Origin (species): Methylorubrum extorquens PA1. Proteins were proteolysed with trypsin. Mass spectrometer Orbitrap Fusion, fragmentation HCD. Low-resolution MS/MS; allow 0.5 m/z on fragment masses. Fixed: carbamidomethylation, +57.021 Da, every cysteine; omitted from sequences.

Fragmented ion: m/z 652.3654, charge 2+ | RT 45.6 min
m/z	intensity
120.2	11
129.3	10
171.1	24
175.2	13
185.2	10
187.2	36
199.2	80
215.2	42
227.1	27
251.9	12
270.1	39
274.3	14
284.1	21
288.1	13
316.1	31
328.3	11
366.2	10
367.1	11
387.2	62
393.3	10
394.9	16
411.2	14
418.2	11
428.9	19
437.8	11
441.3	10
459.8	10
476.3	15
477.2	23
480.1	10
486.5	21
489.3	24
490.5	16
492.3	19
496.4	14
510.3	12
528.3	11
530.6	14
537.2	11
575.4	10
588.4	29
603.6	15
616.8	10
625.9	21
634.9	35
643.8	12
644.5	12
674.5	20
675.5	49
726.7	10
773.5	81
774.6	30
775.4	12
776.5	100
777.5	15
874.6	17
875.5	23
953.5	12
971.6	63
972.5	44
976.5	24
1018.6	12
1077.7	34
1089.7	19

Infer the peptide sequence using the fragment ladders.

Given a precursor m/z of 652.3654 and a charge of 2+, the neutral mass equals 1302.716 Da.

y-ion series, C-terminus onward, starting at 19.018 (water plus a proton):
y1 175.2: +156.2 = R
y3 418.2: +243.0 = a mass that would fit D + K/Q, or E + N, or G + W, or R + S
y4 489.3: +71.1 = A
y5 588.4: +99.1 = V
y6 675.5: +87.1 = S
y7 776.5: +101.0 = T
y8 875.5: +99.0 = V
y9 976.5: +101.0 = T
y10 1077.7: +101.2 = T
Between the last y ion and the whole peptide (MH+): 226.0 = a mass that would fit E + P, or L/I + L/I

b series, read from the N-terminus, starting from a proton (1.007):
b2 227.1: +226.1 = a mass that would fit E + P, or L/I + L/I
b3 328.3: +101.2 = T
b5 528.3: +200.0 = a mass that would fit A + E, or L/I + S, or T + V

So far the sequence reads [226.1]TTVTSVA[243.0]R, with masses in place of the unread parts.

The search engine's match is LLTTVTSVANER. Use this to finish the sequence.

226.1 Da is LL, whose residues add up to 226.168.
243.0 Da is NE, whose residues add up to 243.086.
Peptide mass: 1302.714 Da (calculated).

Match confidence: 99%
Marked peaks:
* 175.2 = y1
* 418.2 = y3
* 489.3 = y4
* 588.4 = y5
* 675.5 = y6
* 776.5 = y7
* 875.5 = y8
* 976.5 = y9
* 1077.7 = y10
* 227.1 = b2
* 328.3 = b3
* 528.3 = b5
* 411.2 = b4-H2O
* 510.3 = b5-H2O
* 199.2 = a2
* 777.5 = y7 isotope